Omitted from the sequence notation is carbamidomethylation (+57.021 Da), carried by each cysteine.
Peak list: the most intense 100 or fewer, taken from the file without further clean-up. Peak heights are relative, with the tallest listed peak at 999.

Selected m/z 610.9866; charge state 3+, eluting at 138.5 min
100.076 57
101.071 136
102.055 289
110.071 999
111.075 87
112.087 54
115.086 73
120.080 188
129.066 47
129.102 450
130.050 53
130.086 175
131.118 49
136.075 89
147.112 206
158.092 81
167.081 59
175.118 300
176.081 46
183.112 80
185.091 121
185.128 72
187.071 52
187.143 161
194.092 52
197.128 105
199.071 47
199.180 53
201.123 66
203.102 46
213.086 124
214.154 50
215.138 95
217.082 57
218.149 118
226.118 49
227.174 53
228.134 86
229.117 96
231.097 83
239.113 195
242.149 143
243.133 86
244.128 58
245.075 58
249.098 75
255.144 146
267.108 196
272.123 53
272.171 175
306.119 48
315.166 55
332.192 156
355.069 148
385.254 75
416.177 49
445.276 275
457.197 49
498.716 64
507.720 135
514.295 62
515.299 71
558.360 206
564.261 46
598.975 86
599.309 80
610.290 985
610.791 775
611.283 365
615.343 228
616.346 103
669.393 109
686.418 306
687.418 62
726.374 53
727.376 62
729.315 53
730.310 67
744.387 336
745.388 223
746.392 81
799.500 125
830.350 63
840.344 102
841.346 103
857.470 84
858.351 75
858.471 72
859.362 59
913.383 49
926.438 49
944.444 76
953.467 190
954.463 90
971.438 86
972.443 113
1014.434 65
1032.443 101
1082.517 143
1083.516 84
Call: IDDKGN(deam)GETTLQILNAK
Estimated confidence: 90%
Other candidates: -
Modified residues: deamidation on N6 | Monoisotopic mass: 1829.9371 Da | Share of listed intensity explained: 25% | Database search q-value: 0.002 | Protein match: Prion-like-, putative (Bma-ketn-1, A0A4E9FQM8) | Protein's organism: Brugia malayi | Precursor neutral mass: 1829.938 Da | Order not shown by the fragments: I1-D2, D3-E8
Marked peaks: 129.102: y_1-H2O, 686.418: y_6, 102.055: immonium E, 445.276: y_4, 147.112: y_1, 558.360: y_5, 130.086: y_1-NH3, 332.192: y_3, 101.071: immonium Q, 507.720: b_10-H2O²⁺, 799.500: y_7, 218.149: y_2, 669.393: y_6-NH3, 1032.443: b_10, 229.117: b_2, 201.123: a_2, 1014.434: b_10-H2O, 830.350: b_8, 687.418: y_6 13C, 315.166: y_3-NH3, 913.383: b_9-H2O, 457.197: b_9-H2O²⁺, 416.177: internal DDKG, 564.261: b_11-H2O²⁺

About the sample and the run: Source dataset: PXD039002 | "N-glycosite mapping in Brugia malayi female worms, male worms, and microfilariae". The biological material was derived from Brugia malayi. Conditions of this sample: material: whole worms; time: adult male; treatment: PNGase F deglycosylation in 18O water; extract: total tryptic peptides (no enrichment). Digestion was done with trypsin. Spectra were acquired on Q Exactive.